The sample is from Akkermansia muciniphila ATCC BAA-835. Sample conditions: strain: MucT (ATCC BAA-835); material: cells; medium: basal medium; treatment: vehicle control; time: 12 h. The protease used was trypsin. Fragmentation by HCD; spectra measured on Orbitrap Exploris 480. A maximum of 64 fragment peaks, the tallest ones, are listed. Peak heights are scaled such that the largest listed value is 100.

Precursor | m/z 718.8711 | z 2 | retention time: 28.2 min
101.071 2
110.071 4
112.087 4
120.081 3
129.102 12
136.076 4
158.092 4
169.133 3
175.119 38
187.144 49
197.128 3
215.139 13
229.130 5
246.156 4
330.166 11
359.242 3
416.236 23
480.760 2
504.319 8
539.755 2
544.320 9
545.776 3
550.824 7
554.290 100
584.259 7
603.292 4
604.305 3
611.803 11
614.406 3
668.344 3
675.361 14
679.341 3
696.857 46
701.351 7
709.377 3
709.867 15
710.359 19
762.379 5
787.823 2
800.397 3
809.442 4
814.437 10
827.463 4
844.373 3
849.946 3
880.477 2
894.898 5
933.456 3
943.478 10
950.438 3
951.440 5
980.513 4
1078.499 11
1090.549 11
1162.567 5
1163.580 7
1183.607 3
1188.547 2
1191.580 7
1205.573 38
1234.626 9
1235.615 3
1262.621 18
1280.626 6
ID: TIDFERMGQIAR (prob. 0.99)
Molecular formula: C61H101N19O19S
Bonds covered: 11 of 11
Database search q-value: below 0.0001
Organism: Akkermansia muciniphila
Measured neutral mass: 1435.728 Da
Order not fixed by the main ion series: none
Ion assignments:
m/z 101.071: Q immonium
m/z 112.087: R-NH3 immonium
m/z 120.081: F immonium
m/z 158.092: y1-NH3+
m/z 175.119: y1+
m/z 187.144: a2+
m/z 197.128: b2-H2O+
m/z 215.139: b2+
m/z 229.130: y2-NH3+
m/z 246.156: y2+
m/z 330.166: b3+
m/z 359.242: y3+
m/z 416.236: y7++
m/z 480.760: y8++
m/z 539.755: b9++
m/z 544.320: y5+
m/z 545.776: y9-NH3++
m/z 554.290: y9++
m/z 603.292: y10-NH3++
m/z 611.803: y10++
m/z 668.344: y11++
m/z 675.361: y6+
m/z 709.867: precursor-H2O++
m/z 710.359: precursor-NH3++
m/z 762.379: b6+
m/z 814.437: y7-NH3+
m/z 943.478: y8-NH3+
m/z 950.438: b8+
m/z 1078.499: b9+
m/z 1090.549: y9-NH3+
m/z 1191.580: b10+
m/z 1205.573: y10-NH3+
m/z 1234.626: a11+
m/z 1262.621: b11+